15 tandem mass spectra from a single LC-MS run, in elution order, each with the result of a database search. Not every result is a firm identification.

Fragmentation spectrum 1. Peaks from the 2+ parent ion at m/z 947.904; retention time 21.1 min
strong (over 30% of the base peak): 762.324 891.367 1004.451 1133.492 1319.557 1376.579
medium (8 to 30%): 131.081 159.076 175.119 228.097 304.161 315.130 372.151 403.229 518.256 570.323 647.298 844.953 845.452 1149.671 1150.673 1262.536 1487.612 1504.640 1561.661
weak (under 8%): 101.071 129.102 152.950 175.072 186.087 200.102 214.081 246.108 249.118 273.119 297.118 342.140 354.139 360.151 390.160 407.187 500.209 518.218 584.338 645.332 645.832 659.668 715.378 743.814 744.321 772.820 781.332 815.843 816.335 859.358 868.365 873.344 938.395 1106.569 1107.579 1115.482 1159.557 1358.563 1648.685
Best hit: SASSGQGGEELEDEDVER via the M+1 peak
Probability correct: 99%
Molecular formula: C73H116N22O37; Monoisotopic mass: 1892.7872 Da
Explained peaks:
1376.58  y_12+
891.37  y_7+
1004.45  y_8+
1319.56  y_11+
1133.49  y_9+
762.32  y_6+
647.30  y_5+
1262.54  y_10+
403.23  y_3+
1561.66  y_14+
159.08  b_2+
175.12  y_1+
518.26  y_4+
304.16  y_2+
315.13  b_4-H2O+
1487.61  y_13-NH3+
131.08  a_2+
1504.64  y_13+
228.10  b_3-H2O+
372.15  b_5-H2O+
246.11  b_3+
500.21  b_6-H2O+
1115.48  y_9-H2O+
360.15  int SSGQ
938.40  precursor-H2O++
744.32  y_6-H2O+
186.09  int GQ
743.81  y_13-H2O++
175.07  int SS
273.12  int SGQ
518.22  b_6+
1648.69  y_15+
101.07  imm Q
1358.56  y_12-H2O+
815.84  y_15-H2O++
772.82  y_14-NH3++
390.16  b_5+
859.36  y_16-H2O++
868.37  y_16++
781.33  y_14++
816.34  y_15-NH3++

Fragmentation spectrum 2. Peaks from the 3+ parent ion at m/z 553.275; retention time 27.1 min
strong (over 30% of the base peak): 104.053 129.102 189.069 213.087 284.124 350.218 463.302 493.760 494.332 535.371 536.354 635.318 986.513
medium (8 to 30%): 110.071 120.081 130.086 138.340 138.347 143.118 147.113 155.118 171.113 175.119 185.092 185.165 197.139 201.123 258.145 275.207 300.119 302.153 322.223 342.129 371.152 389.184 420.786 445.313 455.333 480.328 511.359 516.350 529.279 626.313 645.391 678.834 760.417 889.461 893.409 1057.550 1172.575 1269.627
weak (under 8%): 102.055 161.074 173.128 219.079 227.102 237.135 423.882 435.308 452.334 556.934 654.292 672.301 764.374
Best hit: MGLSPDAPEDEAGIKK
Probability correct: 99%
Molecular formula: C70H116N18O26S; Monoisotopic mass: 1656.8029 Da
Explained peaks:
986.51  y_9+
635.32  y_12++
104.05  imm M
493.76  y_9++
129.10  y_1-H2O+
213.09  int PD
189.07  b_2+
284.12  int PDA
1057.55  y_10+
300.12  int SPD
678.83  y_13++
760.42  y_7+
147.11  y_1+
1172.58  y_11+
529.28  y_10++
302.15  b_3+
889.46  y_8+
516.35  y_5+
1269.63  y_12+
275.21  y_2+
130.09  y_1-NH3+
185.09  int SP
258.15  int GLS
626.31  y_12-H2O++
445.31  y_4+
171.11  int GL
201.12  int LS
645.39  y_6+
389.18  b_4+
143.12  int GL-CO
342.13  int PED
654.29  b_7-H2O+
672.30  b_7+
102.06  imm E
161.07  a_2+
227.10  int PE
173.13  int LS-CO

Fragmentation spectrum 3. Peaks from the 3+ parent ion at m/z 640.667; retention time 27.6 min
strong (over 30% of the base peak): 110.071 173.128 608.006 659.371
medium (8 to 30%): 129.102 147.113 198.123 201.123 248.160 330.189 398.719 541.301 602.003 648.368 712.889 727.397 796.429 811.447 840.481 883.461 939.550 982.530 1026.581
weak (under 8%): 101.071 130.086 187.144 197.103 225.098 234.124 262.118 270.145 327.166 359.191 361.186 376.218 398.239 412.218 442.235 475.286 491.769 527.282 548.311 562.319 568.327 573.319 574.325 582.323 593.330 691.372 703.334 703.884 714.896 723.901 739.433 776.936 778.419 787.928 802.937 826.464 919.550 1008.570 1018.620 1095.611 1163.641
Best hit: TVS[+79.9663]KESLLVSHPSVQTK
Probability correct: 98%
Molecular formula: C80H139N22O30P; Monoisotopic mass: 1918.9765 Da
Explained peaks:
659.37  y_6+
608.01  precursor-H3PO4+++
110.07  imm H
173.13  a_2+
883.46  y_8+
129.10  y_1-H2O+
840.48  b_8-H3PO4+
1026.58  b_10-H3PO4+
712.89  y_13++
727.40  b_7-H3PO4+
147.11  y_1+
648.37  y_12++
811.45  y_15-H3PO4++
330.19  y_6++
248.16  y_2+
982.53  y_9+
796.43  y_7+
201.12  b_2+
398.72  y_7++
939.55  b_9-H3PO4+
442.24  y_8++
527.28  b_5-H3PO4+
787.93  b_15-H3PO4++
225.10  int SH
582.32  b_11-H3PO4++
562.32  y_5+
130.09  y_1-NH3+
412.22  int PSVQ
491.77  y_9++
197.10  int SH-CO
548.31  y_10++
101.07  imm Q
1095.61  y_10+
376.22  y_3+
776.94  y_14++
723.90  b_14-H3PO4++
270.15  b_3-H3PO4+
398.24  b_4-H3PO4+
359.19  y_3-NH3+
475.29  y_4+
1163.64  b_11-H3PO4+
703.88  y_13-H2O++
778.42  y_7-H2O+

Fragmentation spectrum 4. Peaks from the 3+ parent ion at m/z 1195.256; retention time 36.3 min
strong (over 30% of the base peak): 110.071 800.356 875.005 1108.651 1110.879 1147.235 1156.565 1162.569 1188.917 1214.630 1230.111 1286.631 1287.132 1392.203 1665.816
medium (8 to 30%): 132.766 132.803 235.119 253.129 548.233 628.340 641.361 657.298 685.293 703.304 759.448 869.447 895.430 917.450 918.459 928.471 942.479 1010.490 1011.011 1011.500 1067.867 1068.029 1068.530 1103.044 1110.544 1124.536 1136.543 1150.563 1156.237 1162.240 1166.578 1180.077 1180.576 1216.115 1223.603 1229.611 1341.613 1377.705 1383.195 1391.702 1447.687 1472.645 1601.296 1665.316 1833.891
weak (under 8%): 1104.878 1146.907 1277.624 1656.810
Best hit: IRTKPYPWGDGNHTLFHNSHVNPLPTGYEHP via the M+2 peak
Probability correct: 90%
Molecular formula: C164H233N47O45; Monoisotopic mass: 3580.7389 Da
Explained peaks:
1392.20  b_24++ 13C
1665.82  b_29++ 13C
110.07  imm H
1287.13  b_22++ 13C
1188.92  precursor-NH3+++
800.36  y_7+
1230.11  b_21++ 13C
1214.63  b_10+
1286.63  b_22++
1011.50  y_9+ 13C
253.13  y_2+
1391.70  b_24++
1010.49  y_9+
1180.58  b_20++ 13C
685.29  y_6-H2O+
235.12  y_2-H2O+
1124.54  y_10+
1068.53  b_18++ 13C
1229.61  b_21++
1180.08  b_20++
1665.32  b_29++
759.45  b_6+
1011.01  b_17++
895.43  y_8-H2O+
942.48  b_16++
548.23  int PTGYE
1383.20  b_24-NH3++
703.30  y_6+
1447.69  y_13+
1223.60  y_11+
1068.03  b_18++
1277.62  b_22-H2O++

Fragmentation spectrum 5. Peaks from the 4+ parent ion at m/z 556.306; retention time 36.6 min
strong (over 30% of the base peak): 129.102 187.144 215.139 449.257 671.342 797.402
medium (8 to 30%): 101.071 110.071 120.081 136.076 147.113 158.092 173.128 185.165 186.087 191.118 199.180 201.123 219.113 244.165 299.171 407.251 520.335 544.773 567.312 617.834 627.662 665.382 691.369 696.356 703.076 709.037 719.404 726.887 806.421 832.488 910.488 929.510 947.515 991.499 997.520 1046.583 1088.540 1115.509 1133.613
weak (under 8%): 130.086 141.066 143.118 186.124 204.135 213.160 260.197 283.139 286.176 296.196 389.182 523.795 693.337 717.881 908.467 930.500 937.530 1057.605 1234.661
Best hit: LRHIITVDGKPPTWSEFPK via the M+1 peak
Probability correct: 75%
Explained peaks:
129.10  y_1-H2O+
1088.54  y_9+
110.07  imm H
120.08  imm F
520.34  b_4+
407.25  b_3+
147.11  y_1+
544.77  y_9++
244.17  y_2+
130.09  y_1-NH3+

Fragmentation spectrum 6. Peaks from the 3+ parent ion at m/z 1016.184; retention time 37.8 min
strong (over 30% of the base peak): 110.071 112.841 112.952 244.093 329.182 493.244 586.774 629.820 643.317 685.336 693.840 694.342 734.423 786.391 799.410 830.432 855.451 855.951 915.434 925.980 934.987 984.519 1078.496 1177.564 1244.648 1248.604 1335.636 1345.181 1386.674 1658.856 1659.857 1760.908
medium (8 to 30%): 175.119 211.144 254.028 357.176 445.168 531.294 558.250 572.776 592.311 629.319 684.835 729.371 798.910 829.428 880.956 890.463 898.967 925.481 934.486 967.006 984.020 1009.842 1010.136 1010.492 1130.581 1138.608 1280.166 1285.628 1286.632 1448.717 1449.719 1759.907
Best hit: PC[+57.0215]PGGPAPPRHHGPPGPTFFRQQDGLLR
Probability correct: 35%
Explained peaks:
855.95  y_15-H2O++
110.07  imm H
1010.49  precursor-NH3+++
175.12  y_1+

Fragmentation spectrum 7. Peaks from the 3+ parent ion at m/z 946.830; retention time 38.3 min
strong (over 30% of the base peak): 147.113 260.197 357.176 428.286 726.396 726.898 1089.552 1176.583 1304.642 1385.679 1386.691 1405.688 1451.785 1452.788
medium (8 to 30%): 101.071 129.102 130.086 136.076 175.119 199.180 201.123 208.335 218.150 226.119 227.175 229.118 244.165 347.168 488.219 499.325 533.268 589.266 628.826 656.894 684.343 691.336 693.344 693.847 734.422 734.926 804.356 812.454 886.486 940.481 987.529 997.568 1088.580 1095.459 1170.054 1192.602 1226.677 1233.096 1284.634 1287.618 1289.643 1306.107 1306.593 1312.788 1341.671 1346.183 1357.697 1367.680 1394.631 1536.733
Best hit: FRKPYNVESYTPQTQGKYEFILK via the M+2 peak
Probability correct: 90%
Molecular formula: C133H198N32O37; Monoisotopic mass: 2835.4596 Da
Explained peaks:
726.90  y_12++ 13C
1452.79  y_12+ 13C
1451.79  y_12+
726.40  y_12++
147.11  y_1+
1386.69  b_11+ 13C
260.20  y_2+
1385.68  b_11+
129.10  y_1-H2O+
1367.68  b_11-H2O+
693.85  b_11++ 13C
940.48  precursor-NH3+++
997.57  y_8+
130.09  y_1-NH3+
693.34  b_11++
136.08  imm Y
1226.68  y_10+
1284.63  b_10+
684.34  b_11-H2O++
101.07  imm Q
812.45  y_6+

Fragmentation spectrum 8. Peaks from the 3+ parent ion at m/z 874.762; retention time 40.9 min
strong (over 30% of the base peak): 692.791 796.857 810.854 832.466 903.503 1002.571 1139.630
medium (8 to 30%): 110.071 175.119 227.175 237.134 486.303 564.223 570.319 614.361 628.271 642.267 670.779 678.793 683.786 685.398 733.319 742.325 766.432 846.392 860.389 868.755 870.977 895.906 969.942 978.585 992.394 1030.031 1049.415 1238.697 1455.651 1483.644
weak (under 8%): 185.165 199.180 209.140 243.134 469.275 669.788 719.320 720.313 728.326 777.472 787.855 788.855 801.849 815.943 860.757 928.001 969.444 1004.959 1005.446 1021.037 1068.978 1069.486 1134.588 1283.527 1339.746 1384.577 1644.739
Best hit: C[+39.9949]TYRPAMEGPHTVHVAFAGAPITR
Probability correct: 70%
Explained peaks:
903.50  y_9+
810.85  b_14++
1002.57  y_10+
1139.63  y_11+
832.47  y_8+
692.79  b_12++
860.39  b_15++
683.79  b_12-H2O++
733.32  b_13-H2O++
685.40  y_7+
742.33  b_13++
614.36  y_6+
642.27  b_11++
895.91  b_16++
570.32  y_11++
1483.64  b_13+
110.07  imm H
868.76  precursor-H2O+++
992.39  b_8+
1049.42  b_9+
1238.70  y_12+
237.13  int VH
175.12  y_1+
1455.65  a_13+
969.94  b_17++ 13C
1030.03  y_20++
564.22  b_4+
486.30  y_4+
1283.53  b_11+
815.94  y_16++
209.14  int VH-CO
1004.96  b_18++
1339.75  y_13+
801.85  b_14-H2O++
969.44  b_17++
469.28  y_4-NH3+
1384.58  b_12+

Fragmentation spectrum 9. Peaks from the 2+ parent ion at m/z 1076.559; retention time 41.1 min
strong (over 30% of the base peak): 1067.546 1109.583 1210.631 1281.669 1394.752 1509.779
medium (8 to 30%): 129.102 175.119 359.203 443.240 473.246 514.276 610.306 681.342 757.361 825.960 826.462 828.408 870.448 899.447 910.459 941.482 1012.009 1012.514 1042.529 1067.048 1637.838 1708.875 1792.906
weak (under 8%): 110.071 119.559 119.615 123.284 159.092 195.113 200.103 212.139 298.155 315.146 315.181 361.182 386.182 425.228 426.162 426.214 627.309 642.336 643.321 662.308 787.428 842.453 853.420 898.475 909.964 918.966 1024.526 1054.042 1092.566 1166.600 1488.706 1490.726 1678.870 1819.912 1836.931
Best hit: KWQAQDLATPLAFAHNPSR via the M+1 peak
Probability correct: 99%
Molecular formula: C97H147N29O27; Monoisotopic mass: 2150.1021 Da
Explained peaks:
1109.58  y_10+
1281.67  y_12+
1210.63  y_11+
1394.75  y_13+
1067.55  precursor-NH3++
1509.78  y_14+
359.20  y_3+
757.36  b_6+
1708.88  y_16+
1042.53  b_9+
1637.84  y_15+
473.25  y_4+
828.41  y_7+
681.34  y_6+
610.31  y_5+
443.24  b_3+
899.45  y_8+
941.48  b_8+
1012.51  y_18++ 13C
1067.05  precursor-H2O++
175.12  y_1+
870.45  b_7+
910.46  y_17-NH3++
1012.01  y_18++
514.28  b_4+
1792.91  b_16+
918.97  y_17++
298.16  b_2-NH3+
1024.53  b_9-H2O+
909.96  y_17-H2O++
642.34  b_5+
315.15  int WQ
1836.93  y_17+
159.09  imm W
425.23  b_3-H2O+
315.18  b_2+
386.18  int WQA
1092.57  y_10-NH3+
842.45  a_7+
1678.87  b_15+
110.07  imm H
426.21  b_3-NH3+
853.42  b_7-NH3+
200.10  int QA
1819.91  y_17-NH3+

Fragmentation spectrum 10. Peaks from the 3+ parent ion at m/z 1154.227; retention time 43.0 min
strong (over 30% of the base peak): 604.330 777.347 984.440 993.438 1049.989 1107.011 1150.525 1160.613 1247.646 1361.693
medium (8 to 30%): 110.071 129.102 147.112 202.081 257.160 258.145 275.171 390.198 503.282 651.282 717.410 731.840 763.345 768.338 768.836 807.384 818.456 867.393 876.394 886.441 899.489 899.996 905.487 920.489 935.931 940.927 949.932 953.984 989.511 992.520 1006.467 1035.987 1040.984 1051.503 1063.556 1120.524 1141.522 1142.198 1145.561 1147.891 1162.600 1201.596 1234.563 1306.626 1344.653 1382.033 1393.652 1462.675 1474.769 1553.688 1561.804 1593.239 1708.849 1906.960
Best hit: SNPSHQRPFSPASC[+57.0215]PTFSLNSPASSTLTLDQK via the M+1 peak
Probability correct: 99%
Molecular formula: C148H231N43O51S; Monoisotopic mass: 3458.6525 Da
Explained peaks:
1160.61  y_11+
1361.69  y_13+
1107.01  b_20++
1247.65  y_12+
1150.53  b_21++
777.35  b_14++
604.33  y_5+
993.44  b_18++
984.44  b_18-H2O++
1049.99  b_19++
1040.98  b_19-H2O++
949.93  b_17++
1561.80  y_15+
807.38  b_7+
390.20  y_3+
1553.69  b_14+
867.39  b_16-H2O++
876.39  b_16++
275.17  y_2+
258.15  y_2-NH3+
1120.52  b_10-H2O+
1141.52  b_21-H2O++
992.52  y_9+
503.28  y_4+
1051.50  b_9+
1474.77  y_14+
1147.89  precursor-H2O+++
940.93  b_17-H2O++
1306.63  b_12+
257.16  y_2-H2O+
768.84  b_14-NH3++
1593.24  b_30++
1234.56  b_23++
110.07  imm H
905.49  y_8+
768.34  b_14-H2O++
953.98  y_18++
202.08  b_2+
1708.85  y_16+
818.46  y_7+
651.28  b_6+
1906.96  y_18+
1393.65  b_13+
129.10  y_1-H2O+
1063.56  y_10+
147.11  y_1+
1344.65  y_13-NH3+
717.41  y_6+

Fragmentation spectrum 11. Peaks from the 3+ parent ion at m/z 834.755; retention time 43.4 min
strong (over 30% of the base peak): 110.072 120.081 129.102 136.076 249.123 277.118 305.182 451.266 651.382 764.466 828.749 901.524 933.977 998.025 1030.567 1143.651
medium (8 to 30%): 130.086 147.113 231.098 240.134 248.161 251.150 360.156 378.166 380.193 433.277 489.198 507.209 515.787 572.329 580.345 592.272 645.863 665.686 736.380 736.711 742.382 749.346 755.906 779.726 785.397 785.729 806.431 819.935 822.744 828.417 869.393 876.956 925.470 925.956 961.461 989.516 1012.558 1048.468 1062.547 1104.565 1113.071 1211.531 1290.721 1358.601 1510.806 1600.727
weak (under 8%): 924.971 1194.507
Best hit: FETEKNNGAGYFLEHLAFKGTK via the M+1 peak
Probability correct: 99%
Molecular formula: C115H169N29O34; Monoisotopic mass: 2500.2387 Da
Explained peaks:
120.08  imm F
129.10  y_1-H2O+
277.12  b_2+
651.38  y_6+
249.12  a_2+
828.75  precursor-NH3+++
901.52  y_8+
764.47  y_7+
305.18  y_3+
1030.57  y_9+
933.98  y_17++
136.08  imm Y
110.07  imm H
451.27  y_8++
998.03  y_18++
1143.65  y_10+
742.38  y_20+++
580.35  y_5+
828.42  precursor-H2O+++
1113.07  y_20++
147.11  y_1+
433.28  y_4+
1290.72  y_11+
378.17  b_3+
1048.47  b_10+
876.96  y_16++
1211.53  b_11+
925.47  y_17-NH3++
819.94  y_15++
785.73  y_21+++ 13C
869.39  b_15++
645.86  y_11++
755.91  y_13++
231.10  int ET
360.16  b_3-H2O+
1062.55  y_19++
489.20  b_4-H2O+
248.16  y_2+
749.35  b_6+
130.09  y_1-NH3+
507.21  b_4+
1600.73  b_14+
1012.56  y_9-H2O+
989.52  y_18-NH3++
572.33  y_10++
1510.81  y_13+
515.79  y_9++
251.15  int HL
1358.60  b_12+
785.40  y_21+++
1104.57  y_20-NH3++
380.19  int LEH
961.46  b_17++
924.97  y_17-H2O++
1194.51  b_11-NH3+

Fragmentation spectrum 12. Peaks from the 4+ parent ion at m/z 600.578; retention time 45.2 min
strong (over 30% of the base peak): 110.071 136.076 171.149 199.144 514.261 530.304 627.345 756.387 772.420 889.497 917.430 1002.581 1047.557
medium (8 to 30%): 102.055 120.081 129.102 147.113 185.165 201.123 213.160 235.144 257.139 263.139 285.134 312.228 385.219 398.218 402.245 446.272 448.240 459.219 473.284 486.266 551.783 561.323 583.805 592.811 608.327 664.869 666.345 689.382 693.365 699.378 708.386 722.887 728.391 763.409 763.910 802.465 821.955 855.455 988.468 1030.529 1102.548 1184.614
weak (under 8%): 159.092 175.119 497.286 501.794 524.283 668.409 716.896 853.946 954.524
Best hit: RDLEIEVVLFHPNYNINGKK via the M+1 peak
Probability correct: 99%
Molecular formula: C109H172N30O31; Monoisotopic mass: 2397.2805 Da
Explained peaks:
514.26  b_4+
1047.56  y_9+
756.39  b_6+
136.08  imm Y
171.15  int VV-CO
627.35  b_5+
772.42  y_13++
199.14  int VV
110.07  imm H
129.10  y_1-H2O+
102.06  imm E
722.89  y_12++
855.46  b_7+
285.13  int FH
592.81  y_10++
821.96  y_14++
120.08  imm F
398.22  int LFH
385.22  b_3+
728.39  a_6+
147.11  y_1+
185.17  int VL-CO
763.91  y_13-NH3++
486.27  a_4+
1030.53  y_9-NH3+
1184.61  y_10+
666.35  y_11++
312.23  int VVL
446.27  y_4+
213.16  int VL
257.14  int FH-CO
954.52  b_8+
524.28  y_9++
497.29  int VLFH

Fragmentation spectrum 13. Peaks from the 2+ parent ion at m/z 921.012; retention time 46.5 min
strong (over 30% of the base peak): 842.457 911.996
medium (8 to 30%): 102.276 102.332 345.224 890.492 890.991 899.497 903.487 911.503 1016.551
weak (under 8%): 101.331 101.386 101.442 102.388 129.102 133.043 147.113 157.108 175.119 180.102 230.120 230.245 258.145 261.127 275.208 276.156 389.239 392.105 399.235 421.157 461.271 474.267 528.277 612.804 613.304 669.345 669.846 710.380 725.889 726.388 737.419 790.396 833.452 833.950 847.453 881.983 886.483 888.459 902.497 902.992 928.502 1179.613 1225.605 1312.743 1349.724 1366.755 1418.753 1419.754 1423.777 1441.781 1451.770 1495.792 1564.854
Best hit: RLEEMLRPLVEEGLR via the M+1 peak
Probability correct: 99%
Molecular formula: C79H138N24O24S; Monoisotopic mass: 1839.0037 Da
Explained peaks:
912.00  precursor-NH3++
842.46  y_14++
911.50  precursor-H2O++
345.22  y_3+
474.27  y_4+
175.12  y_1+
399.24  b_3+
833.95  y_14-NH3++
1366.76  b_11+
528.28  b_4+
1495.79  b_12+
833.45  b_14++
928.50  b_7+
1423.78  y_12-H2O+
1441.78  y_12+
157.11  y_1-H2O+
1349.72  b_11-NH3+
1312.74  y_11+

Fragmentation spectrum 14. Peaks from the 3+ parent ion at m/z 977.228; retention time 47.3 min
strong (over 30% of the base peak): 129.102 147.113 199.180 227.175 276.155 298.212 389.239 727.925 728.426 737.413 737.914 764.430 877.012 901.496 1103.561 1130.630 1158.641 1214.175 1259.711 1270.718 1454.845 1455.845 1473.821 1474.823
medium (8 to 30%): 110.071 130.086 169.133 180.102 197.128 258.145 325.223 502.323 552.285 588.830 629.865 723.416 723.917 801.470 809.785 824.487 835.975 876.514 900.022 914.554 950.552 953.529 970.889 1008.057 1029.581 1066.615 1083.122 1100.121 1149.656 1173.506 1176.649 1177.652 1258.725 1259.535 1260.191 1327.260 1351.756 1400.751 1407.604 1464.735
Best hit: LLALSHEHKFPTVPVKSELAVEILEK via the M+2 peak
Probability correct: 99%
Molecular formula: C136H223N33O38; Monoisotopic mass: 2926.6532 Da
Explained peaks:
1455.85  y_13+ 13C
728.43  y_13++ 13C
1454.85  y_13+
737.91  b_13++ 13C
1130.63  y_10+
129.10  y_1-H2O+
727.93  y_13++
1474.82  b_13+ 13C
1473.82  b_13+
737.41  b_13++
298.21  b_3+
901.50  b_8+
227.18  b_2+
1158.64  b_10-H2O+
389.24  y_3+
276.16  y_2+
147.11  y_1+
199.18  a_2+
764.43  b_7+
877.01  y_16++ 13C
970.89  precursor-NH3+++
1258.73  y_11+
1029.58  b_9+
258.15  y_2-H2O+
502.32  y_4+
325.22  int PVK
801.47  y_7+
629.87  y_11++
1177.65  b_10+ 13C
1176.65  b_10+
914.55  y_8+
876.51  y_16++
588.83  b_10++
130.09  y_1-NH3+
197.13  int VP
169.13  int VP-CO
110.07  imm H

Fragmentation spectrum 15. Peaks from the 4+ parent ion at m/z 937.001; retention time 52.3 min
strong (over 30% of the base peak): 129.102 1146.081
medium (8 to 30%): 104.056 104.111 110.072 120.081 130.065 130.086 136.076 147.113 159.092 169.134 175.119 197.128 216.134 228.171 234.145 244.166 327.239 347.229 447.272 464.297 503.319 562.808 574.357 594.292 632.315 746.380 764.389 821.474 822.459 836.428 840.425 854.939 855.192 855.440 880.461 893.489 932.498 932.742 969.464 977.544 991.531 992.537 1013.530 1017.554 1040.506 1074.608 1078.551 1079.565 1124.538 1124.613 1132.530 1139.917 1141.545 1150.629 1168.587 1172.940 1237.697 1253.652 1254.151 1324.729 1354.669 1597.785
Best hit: VKVHELAAEFISKPQNLEILEGEKAEFVC[+57.0215]SISK via the M+2 peak
Probability correct: 99%
Molecular formula: C168H272N42O52S; Monoisotopic mass: 3741.9651 Da
Explained peaks:
129.10  y_1-H2O+
1146.08  y_20++
110.07  imm H
120.08  imm F
216.13  y_2-H2O+
1040.51  y_9+
147.11  y_1+
234.15  y_2+
1254.15  y_22++ 13C
977.54  b_9+
447.27  b_4-NH3+
1168.59  y_10+
347.23  y_3+
855.44  y_15++
1237.70  b_11+
855.19  y_30++++ 13C
228.17  b_2+
594.29  y_5+
1354.67  y_12+
1124.61  b_10+
130.09  y_1-NH3+
764.39  y_20+++
1017.55  b_18++
327.24  b_3+
1253.65  y_22++
969.46  y_8+
562.81  b_10++
464.30  b_4+
854.94  y_30++++
840.43  y_7+
1324.73  b_12+

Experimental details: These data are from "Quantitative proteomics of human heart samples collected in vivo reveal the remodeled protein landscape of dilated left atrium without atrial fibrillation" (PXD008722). The sample was taken from Homo sapiens. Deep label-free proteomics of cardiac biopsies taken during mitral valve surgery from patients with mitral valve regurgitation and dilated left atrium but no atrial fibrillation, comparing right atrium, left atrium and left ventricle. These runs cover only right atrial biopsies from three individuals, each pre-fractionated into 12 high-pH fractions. Recorded for this sample: material: right atrium biopsy; clinical group: mitral valve regurgitation; fraction: 5. Protease for the digest: trypsin. Spectra from Q Exactive, fragmentation method HCD.